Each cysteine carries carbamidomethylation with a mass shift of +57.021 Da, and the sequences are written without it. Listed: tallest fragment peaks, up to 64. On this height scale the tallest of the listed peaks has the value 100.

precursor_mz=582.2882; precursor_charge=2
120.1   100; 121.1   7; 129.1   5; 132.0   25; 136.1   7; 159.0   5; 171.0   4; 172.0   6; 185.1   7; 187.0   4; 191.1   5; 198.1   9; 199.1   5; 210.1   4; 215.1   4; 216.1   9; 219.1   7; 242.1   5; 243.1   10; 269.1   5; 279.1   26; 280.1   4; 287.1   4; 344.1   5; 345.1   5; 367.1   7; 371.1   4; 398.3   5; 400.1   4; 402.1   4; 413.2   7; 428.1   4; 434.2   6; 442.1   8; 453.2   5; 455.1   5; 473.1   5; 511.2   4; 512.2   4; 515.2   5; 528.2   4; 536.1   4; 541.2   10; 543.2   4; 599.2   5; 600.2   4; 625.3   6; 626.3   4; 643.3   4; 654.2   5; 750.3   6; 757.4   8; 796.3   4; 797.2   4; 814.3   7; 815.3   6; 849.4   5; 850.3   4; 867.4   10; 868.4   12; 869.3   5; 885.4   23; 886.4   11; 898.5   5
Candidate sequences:
  GASAGEGLGNAFL | 99%
Molecular formula: C50H78N14O18
Monoisotopic mass: 1162.5619 Da
Error: -0.0 ppm
Explained intensity: 54%
Bond coverage: 9 of 12
Protein match: Obg-like ATPase 1 (OLA1, P38219)
Measured neutral mass: 1162.562 Da
Peptide ends: one end was not made by the enzyme
Peak identities: imm(F) (120.1); b2 (129.1); y1 (132.0); b3-H2O (198.1); b3 (216.1); b4-H2O (269.1); y2 (279.1); b4 (287.1); b5 (344.1); b6-H2O (455.1); b6 (473.1); b8-H2O (625.3); b8 (643.3); b10-H2O (796.3); b10 (814.3); b11-H2O (867.4); b11-NH3 (868.4); b11-NH3 isotope (869.3); b11 (885.4); b11 isotope (886.4)

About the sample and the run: Taxon: Saccharomyces cerevisiae. Conditions of this sample: material: chromatin fraction. Proteins were cut into peptides with trypsin. Data were collected with HCD fragmentation on Orbitrap Fusion. The fragment scans are low resolution (about ±0.5 m/z).